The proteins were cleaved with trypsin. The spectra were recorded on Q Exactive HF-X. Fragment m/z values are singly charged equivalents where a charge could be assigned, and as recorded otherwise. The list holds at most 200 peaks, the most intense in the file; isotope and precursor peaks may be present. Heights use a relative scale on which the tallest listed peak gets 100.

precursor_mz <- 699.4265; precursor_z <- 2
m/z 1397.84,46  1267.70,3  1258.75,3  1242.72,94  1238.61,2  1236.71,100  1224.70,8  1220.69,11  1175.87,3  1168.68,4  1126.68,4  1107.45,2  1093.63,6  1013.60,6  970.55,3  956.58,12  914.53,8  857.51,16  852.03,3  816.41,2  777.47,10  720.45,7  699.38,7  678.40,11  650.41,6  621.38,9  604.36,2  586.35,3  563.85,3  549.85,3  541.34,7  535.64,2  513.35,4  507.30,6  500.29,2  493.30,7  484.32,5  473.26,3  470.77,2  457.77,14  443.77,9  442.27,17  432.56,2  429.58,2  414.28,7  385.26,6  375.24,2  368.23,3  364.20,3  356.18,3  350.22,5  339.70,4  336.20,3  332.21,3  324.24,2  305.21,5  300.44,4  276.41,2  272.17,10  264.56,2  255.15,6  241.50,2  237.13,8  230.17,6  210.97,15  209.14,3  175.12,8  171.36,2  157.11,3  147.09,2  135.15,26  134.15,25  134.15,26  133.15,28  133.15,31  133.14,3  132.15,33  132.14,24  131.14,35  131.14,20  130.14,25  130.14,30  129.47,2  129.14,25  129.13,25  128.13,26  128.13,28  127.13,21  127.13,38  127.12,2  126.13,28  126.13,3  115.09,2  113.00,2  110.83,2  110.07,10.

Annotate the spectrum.
175.12 y1 +R | 272.17 y2 +P | 385.26 y3 +L | 484.32 y4 +V | 621.38 y5 +H | 720.45 y6 +V | 857.51 y7 +H | 956.58 y8 +V | 442.27 b1 +[+304.2071]-H | 541.34 b2 +V | 678.40 b3 +H | 777.47 b4 +V | 914.53 b5 +H | 457.77 b5²⁺ | 1013.60 b6 +V | 507.30 b6²⁺ | 1126.68 b7 +L | 563.85 b7²⁺ | 157.11 y1-H2O | 255.15 y2-NH3 | 368.23 y3-NH3 | 604.36 y5-NH3 | 414.28 a1 | 513.35 a2 | 650.41 a3 | 1397.84 precursor | 336.20 internal VHV | 350.22 internal HVL | 473.26 internal VHVH | 110.07 imm H | 305.21 intact tag | 126.13 tag reporter | 126.13 tag reporter | 127.12 tag reporter | 127.13 tag reporter | 127.13 tag reporter | 128.13 tag reporter | 128.13 tag reporter | 129.13 tag reporter | 129.14 tag reporter | 130.14 tag reporter | 130.14 tag reporter | 131.14 tag reporter | 131.14 tag reporter | 132.14 tag reporter | 132.15 tag reporter | 133.14 tag reporter | 133.15 tag reporter | 133.15 tag reporter | 134.15 tag reporter | 134.15 tag reporter | 135.15 tag reporter

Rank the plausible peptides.
[+304.2071]-HVHVHVLPR (confidence 0.99)

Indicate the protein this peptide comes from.
Bis(5'-adenosyl)-triphosphatase (FHIT, P49789), residues 94 to 102.